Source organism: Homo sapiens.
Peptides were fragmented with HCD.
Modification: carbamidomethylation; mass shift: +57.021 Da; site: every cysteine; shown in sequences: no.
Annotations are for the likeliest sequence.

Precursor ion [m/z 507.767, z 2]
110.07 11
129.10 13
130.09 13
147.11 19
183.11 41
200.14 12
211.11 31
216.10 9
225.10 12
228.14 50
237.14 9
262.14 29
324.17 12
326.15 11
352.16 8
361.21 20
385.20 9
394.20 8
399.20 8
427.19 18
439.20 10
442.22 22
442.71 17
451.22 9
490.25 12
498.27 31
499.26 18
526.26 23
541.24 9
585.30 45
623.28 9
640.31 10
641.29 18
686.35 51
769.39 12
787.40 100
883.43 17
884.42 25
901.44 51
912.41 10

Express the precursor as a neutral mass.
Applying (m/z − 1.00728) × 2 yields 1013.519 Da.

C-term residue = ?
Lysine, K.

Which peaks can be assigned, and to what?
147.11	y1 +K
262.14	y2 +D
361.21	y3 +V
498.27	y4 +H
585.30	y5 +S
686.35	y6 +T
787.40	y7 +T
394.20	y7²⁺
901.44	y8 +N
451.22	y8²⁺
228.14	b2 +LN
129.10	y1-H2O
130.09	y1-NH3
769.39	y7-H2O
385.20	y7-H2O²⁺
883.43	y8-H2O
884.42	y8-NH3
442.22	y8-H2O²⁺
442.71	y8-NH3²⁺
211.11	b2-NH3
200.14	a2
216.10	NT internal
225.10	SH internal
237.14	HV internal
324.17	SHV internal
326.15	TSH internal
352.16	HVD internal
427.19	TTSH internal
439.20	SHVD internal
110.07	immonium H

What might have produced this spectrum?
LNTTSHVDK (prob. 0.99)

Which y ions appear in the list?
y1, y2, y3, y4, y5, y6, y7 and y8.

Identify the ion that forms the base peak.
m/z 787.40 = y7; the last 7 residues (TTSHVDK), charge 1+.

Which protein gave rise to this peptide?
Serine/threonine-protein phosphatase 6 regulatory subunit 2 (PPP6R2, O75170), residues 7 to 15.

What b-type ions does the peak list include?
b2.